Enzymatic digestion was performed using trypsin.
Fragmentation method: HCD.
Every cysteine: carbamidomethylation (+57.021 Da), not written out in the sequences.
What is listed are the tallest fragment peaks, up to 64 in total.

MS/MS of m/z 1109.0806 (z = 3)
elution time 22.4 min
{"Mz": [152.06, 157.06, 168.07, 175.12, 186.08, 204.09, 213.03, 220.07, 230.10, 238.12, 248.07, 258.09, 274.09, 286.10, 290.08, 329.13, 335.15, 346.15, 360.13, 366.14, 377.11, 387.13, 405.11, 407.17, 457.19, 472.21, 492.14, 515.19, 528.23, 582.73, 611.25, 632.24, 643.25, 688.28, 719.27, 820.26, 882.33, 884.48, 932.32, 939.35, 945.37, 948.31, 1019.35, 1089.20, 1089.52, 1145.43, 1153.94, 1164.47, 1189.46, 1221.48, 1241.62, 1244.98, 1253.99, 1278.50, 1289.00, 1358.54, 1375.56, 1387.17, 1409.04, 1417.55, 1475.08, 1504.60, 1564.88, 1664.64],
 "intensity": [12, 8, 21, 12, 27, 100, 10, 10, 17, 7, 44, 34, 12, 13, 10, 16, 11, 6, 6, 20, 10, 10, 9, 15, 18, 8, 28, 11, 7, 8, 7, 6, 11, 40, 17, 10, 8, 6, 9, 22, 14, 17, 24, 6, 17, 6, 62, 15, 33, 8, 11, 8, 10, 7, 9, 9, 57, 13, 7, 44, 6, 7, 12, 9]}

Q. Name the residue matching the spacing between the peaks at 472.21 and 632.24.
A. Measured gap 160.03 versus residue mass 160.03: a match to cysteine (C) with carbamidomethylation.

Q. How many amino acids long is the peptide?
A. It contains 28 residues.

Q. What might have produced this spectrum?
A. SCEDPCAQAPCEQQCEPGGPQGYSCHCR
ID confidence: almost certain, 99%

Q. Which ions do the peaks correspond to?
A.
ion	m/z
y1	175.12
a2	220.07
internal PC-CO	230.10
b2	248.07
internal PC	258.09
internal CE	290.08
internal PCA	329.13
y2	335.15
internal CAQ	360.13
b3	377.11
internal PCE	387.13
internal CED	405.11
internal PCAQ	457.19
y3	472.21
b4	492.14
internal PCEQ	515.19
y9^2+	582.73
y10^2+	611.25
y4	632.24
internal PCEQQ	643.25
y12^2+	688.28
y5	719.27
b7	820.26
y6	882.33
y7	939.35
b8	948.31
b9	1019.35
y19-NH3^2+	1145.43
y19^2+	1153.94
y9	1164.47
y20^2+	1189.46
y10	1221.48
y21-NH3^2+	1244.98
y11	1278.50
y22^2+	1289.00
y12-NH3	1358.54
y12	1375.56
y24-NH3^2+	1409.04
y24^2+	1417.55
y13	1504.60
y14	1664.64

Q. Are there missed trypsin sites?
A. None.

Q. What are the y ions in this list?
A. y1, y2, y3, y4, y5, y6, y7, y9, y10, y11, y12, y13, y14, y19, y20, y22 and y24.

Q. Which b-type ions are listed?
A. b2, b3, b4, b7, b8 and b9.

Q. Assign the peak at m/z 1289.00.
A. m/z 1289.00, ion y22^2+, the last 22 residues (AQAPCEQQCEPGGPQGYSCHCR), charge 2+.